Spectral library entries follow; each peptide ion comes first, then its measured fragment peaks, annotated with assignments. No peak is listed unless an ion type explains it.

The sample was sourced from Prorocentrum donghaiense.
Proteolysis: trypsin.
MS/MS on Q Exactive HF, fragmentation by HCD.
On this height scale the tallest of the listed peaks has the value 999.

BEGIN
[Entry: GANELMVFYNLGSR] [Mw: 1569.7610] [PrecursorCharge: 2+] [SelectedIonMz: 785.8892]
m/z (Th)|I|annotation
101.071|223|a2
120.081|239|immonium F
129.066|232|b2
136.076|85|immonium Y
143.117|206|internal-LG-CO
158.092|78|y1-NH3
171.112|61|internal-LG
175.118|202|y1
226.081|215|b3-NH3
228.133|75|internal-NL
243.108|282|b3
244.092|588|internal-NE
258.145|45|internal-LGS
262.150|59|y2
278.114|49|internal-YN
319.171|200|y3
344.155|53|a4
355.123|97|b4-NH3
357.175|240|internal-NEL
372.150|318|b4
432.260|140|y4
468.205|54|b5-NH3
485.234|65|b5
546.295|186|y5
599.248|53|b6-NH3
709.354|428|y6
856.429|999|y7
955.495|945|y8
1086.538|945|y9
1199.619|378|y10
END
Estimated probability: 99%